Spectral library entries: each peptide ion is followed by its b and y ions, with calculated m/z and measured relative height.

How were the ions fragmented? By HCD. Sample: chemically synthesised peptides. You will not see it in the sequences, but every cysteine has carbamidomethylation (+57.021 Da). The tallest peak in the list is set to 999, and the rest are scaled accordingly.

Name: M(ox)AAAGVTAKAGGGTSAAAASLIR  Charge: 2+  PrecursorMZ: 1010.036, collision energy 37
(175.119; 133) y1
(219.080; 283) b2
(290.117; 183) b3
(361.154; 63) b4
(418.175; 82) b5
(517.244; 63) b6
(559.356; 33) y5
(618.292; 33) b7
(630.393; 41) y6
(665.875; 97) y15^2
(701.394; 63) y16^2
(751.918; 67) y17^2
(772.468; 46) y8
(829.963; 51) y19^2
(859.500; 92) y9
(901.000; 39) y21^2
(960.547; 32) y10
(1017.569; 81) y11
(1074.590; 159) y12
(1131.612; 783) y13
(1202.649; 999) y14
(1330.744; 383) y15
(1401.781; 301) y16
(1502.828; 394) y17
(1658.918; 146) y19

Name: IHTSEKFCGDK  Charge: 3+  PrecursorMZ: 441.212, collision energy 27
(147.113; 226) y1
(251.150; 584) b2
(313.634; 60) y5^2
(319.161; 75) y3
(352.198; 70) b3
(377.681; 60) y6^2
(442.203; 57) y7^2
(479.192; 131) y4
(485.719; 193) y8^2
(536.242; 999) y9^2
(604.772; 243) y10^2
(626.260; 234) y5
(754.355; 83) y6
(883.398; 70) y7

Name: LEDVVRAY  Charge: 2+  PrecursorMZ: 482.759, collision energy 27
(182.081; 56) y1
(243.134; 295) b2
(253.118; 14) y2
(304.182; 3) y5^2
(356.703; 7) b6^2
(358.161; 117) b3
(409.219; 81) y3
(426.217; 6) y7^2
(457.229; 19) b4
(508.288; 199) y4
(556.298; 8) b5
(607.356; 145) y5
(712.399; 21) b6
(722.383; 999) y6
(783.436; 21) b7
(851.426; 282) y7

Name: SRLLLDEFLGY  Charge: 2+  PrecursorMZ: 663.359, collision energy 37
(182.081; 575) y1
(239.103; 410) y2
(244.140; 38) b2
(349.713; 13) b6^2
(352.187; 34) y3
(357.224; 30) b3
(414.235; 9) b7^2
(470.309; 75) b4
(583.393; 100) b5
(698.420; 500) b6
(827.462; 999) b7
(974.531; 673) b8
(1087.615; 148) b9
(1144.636; 132) b10

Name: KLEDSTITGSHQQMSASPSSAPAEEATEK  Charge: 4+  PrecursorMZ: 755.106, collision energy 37
(147.113; 75) y1
(242.186; 46) b2
(276.155; 50) y2
(371.229; 55) b3
(377.203; 162) y3
(437.711; 389) y8^2
(444.737; 11) b8^2
(448.240; 161) y4
(473.230; 13) y9^2
(486.256; 93) b4
(548.595; 15) b15^3
(573.288; 25) b5
(577.283; 146) y5
(585.293; 34) b11^2
(601.284; 18) b17^3
(608.788; 30) y12^2
(649.323; 173) b12^2
(674.336; 82) b6
(706.325; 202) y6
(713.352; 340) b13^2
(731.339; 13) y15^2
(777.362; 330) y7
(778.872; 140) b14^2
(787.420; 96) b7
(814.380; 54) b24^3
(822.388; 127) b15^2
(857.394; 49) b25^3
(857.907; 107) b16^2
(874.415; 999) y8
(888.467; 42) b8
(901.423; 150) b17^2
(945.452; 98) y9
(1032.484; 121) y10
(1072.500; 16) b21^2
(1119.516; 61) y11
(1169.580; 68) b11
(1216.569; 37) y12
(1297.638; 65) b12
(1303.601; 11) y13
(1425.697; 16) b13

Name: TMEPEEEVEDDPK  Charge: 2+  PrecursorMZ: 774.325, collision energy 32
(147.113; 54) y1
(233.095; 704) b2
(244.166; 999) y2
(359.193; 65) y3
(362.138; 169) b3
(474.219; 95) y4
(593.759; 310) y10^2
(603.262; 192) y5
(658.280; 8) y11^2
(702.330; 170) y6
(831.373; 129) y7
(846.319; 29) b7
(945.387; 6) b8
(960.416; 167) y8
(1089.458; 108) y9
(1186.511; 637) y10
(1315.554; 96) y11

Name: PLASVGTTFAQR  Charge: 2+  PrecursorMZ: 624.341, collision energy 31
(175.119; 154) y1
(211.144; 690) b2
(282.181; 450) b3
(369.213; 244) b4
(468.282; 91) b5
(521.283; 89) y4
(622.331; 114) y5
(723.378; 191) y6
(780.400; 999) y7
(879.468; 362) y8
(966.500; 505) y9
(1037.537; 994) y10
(1150.621; 148) y11

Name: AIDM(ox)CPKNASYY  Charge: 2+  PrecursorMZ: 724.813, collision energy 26
(182.081; 772) y1
(185.128; 285) b2
(300.155; 143) b3
(345.145; 905) y2
(509.228; 139) b9^2
(552.744; 149) b10^2
(607.221; 279) b5
(634.276; 155) b11^2
(842.404; 456) y7
(1002.435; 183) y8
(1017.449; 426) b9
(1104.481; 999) b10
(1264.497; 445) y10
(1267.545; 341) b11

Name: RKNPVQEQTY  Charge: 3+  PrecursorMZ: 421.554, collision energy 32
(182.081; 999) y1
(200.127; 21) b3^2
(248.653; 56) b4^2
(283.129; 196) y2
(285.203; 68) b2
(298.187; 142) b5^2
(362.217; 152) b6^2
(399.246; 303) b3
(426.738; 369) b7^2
(490.767; 217) b8^2
(496.299; 42) b4
(541.291; 31) b9^2
(595.367; 393) b5
(723.426; 301) b6
(852.469; 225) b7
(980.527; 56) b8

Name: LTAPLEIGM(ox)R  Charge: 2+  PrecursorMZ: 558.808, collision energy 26
(175.119; 8) y1
(215.139; 130) b2
(286.176; 16) b3
(322.154; 5) y2
(367.697; 11) y6^2
(379.176; 76) y3
(383.229; 13) b4
(416.223; 999) y7^2
(451.742; 594) y8^2
(492.260; 86) y4
(496.313; 11) b5
(502.266; 19) y9^2
(621.302; 102) y5
(625.356; 12) b6
(734.387; 62) y6
(738.440; 5) b7
(831.439; 489) y7
(902.476; 212) y8
(942.496; 1) b9
(1003.524; 43) y9

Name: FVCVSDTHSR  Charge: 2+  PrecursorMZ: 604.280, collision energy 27
(175.119; 27) y1
(247.144; 279) b2
(262.151; 55) y2
(351.662; 9) y6^2
(399.210; 47) y3
(401.196; 14) y7^2
(407.175; 341) b3
(481.211; 875) y8^2
(500.258; 172) y4
(506.243; 26) b4
(530.746; 183) y9^2
(593.275; 10) b5
(615.284; 120) y5
(702.317; 780) y6
(708.302; 8) b6
(801.385; 443) y7
(809.350; 5) b7
(946.409; 14) b8
(961.416; 999) y8
(1033.441; 5) b9
(1060.484; 26) y9

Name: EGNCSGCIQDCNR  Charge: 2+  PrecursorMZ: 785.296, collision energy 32
(175.119; 123) y1
(187.071; 47) b2
(289.162; 134) y2
(301.114; 129) b3
(449.193; 475) y3
(461.145; 94) b4
(483.200; 23) y7^2
(548.177; 41) b5
(564.219; 728) y4
(605.198; 40) b6
(635.242; 78) y10^2
(692.264; 999) y11^2
(692.278; 999) y5
(720.774; 9) y12^2
(765.229; 29) b7
(805.362; 554) y6
(878.313; 15) b8
(965.393; 324) y7
(1006.372; 29) b9
(1022.414; 939) y8
(1109.446; 809) y9
(1269.477; 199) y10
(1383.520; 14) y11